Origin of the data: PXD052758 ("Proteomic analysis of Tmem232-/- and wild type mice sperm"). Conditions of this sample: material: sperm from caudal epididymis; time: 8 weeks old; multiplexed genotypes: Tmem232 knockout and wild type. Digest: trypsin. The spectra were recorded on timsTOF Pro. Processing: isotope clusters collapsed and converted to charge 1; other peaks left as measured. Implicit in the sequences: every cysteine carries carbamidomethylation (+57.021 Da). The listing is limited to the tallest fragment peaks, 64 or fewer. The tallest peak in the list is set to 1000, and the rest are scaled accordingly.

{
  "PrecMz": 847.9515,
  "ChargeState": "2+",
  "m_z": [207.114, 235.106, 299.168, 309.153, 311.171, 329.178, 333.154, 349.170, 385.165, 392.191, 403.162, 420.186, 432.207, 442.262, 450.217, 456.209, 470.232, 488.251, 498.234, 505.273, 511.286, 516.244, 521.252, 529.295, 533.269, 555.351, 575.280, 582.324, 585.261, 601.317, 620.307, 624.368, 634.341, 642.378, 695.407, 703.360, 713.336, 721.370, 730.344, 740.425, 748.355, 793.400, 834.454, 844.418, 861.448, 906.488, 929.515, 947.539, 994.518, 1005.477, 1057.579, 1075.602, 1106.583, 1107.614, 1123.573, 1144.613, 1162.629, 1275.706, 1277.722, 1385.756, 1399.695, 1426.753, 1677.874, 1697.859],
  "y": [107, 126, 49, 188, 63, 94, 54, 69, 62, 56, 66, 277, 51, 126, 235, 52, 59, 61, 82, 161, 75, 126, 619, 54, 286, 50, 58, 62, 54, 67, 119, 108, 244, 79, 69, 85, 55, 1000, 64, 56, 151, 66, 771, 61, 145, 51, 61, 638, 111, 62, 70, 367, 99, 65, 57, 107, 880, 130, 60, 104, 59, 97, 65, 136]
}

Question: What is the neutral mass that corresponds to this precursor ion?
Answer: 1693.888 Da. Working: subtract the proton mass 1.00728 from the m/z, then multiply by 2.

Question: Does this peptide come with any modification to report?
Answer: No, there is none to report.

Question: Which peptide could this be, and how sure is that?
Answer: SFGQLSQLLSIATDSK - 0.99

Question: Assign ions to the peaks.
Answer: 207.114 [a2], 235.106 [b2], 299.168 [internal GQL], 311.171 [internal QLS-H2O], 329.178 [internal QLS], 333.154 [internal FGQ], 349.170 [y3], 392.191 [a4], 403.162 [b4-NH3], 420.186 [b4], 432.207 [y4-H2O], 442.262 [internal LSQL], 450.217 [y4], 505.273 [a5], 516.244 [b5-NH3], 521.252 [y5], 529.295 [y10-H2O++], 533.269 [b5], 620.307 [b6], 634.341 [y6], 703.360 [y7-H2O], 721.370 [y7], 730.344 [b7-H2O], 748.355 [b7], 834.454 [y8], 844.418 [b8-NH3], 861.448 [b8], 929.515 [y9-H2O], 947.539 [y9], 1057.579 [y10-H2O], 1075.602 [y10], 1144.613 [y11-H2O], 1162.629 [y11], 1275.706 [y12], 1385.756 [y13-H2O]

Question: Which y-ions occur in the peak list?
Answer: y3, y4, y5, y6, y7, y8, y9, y10, y11 and y12.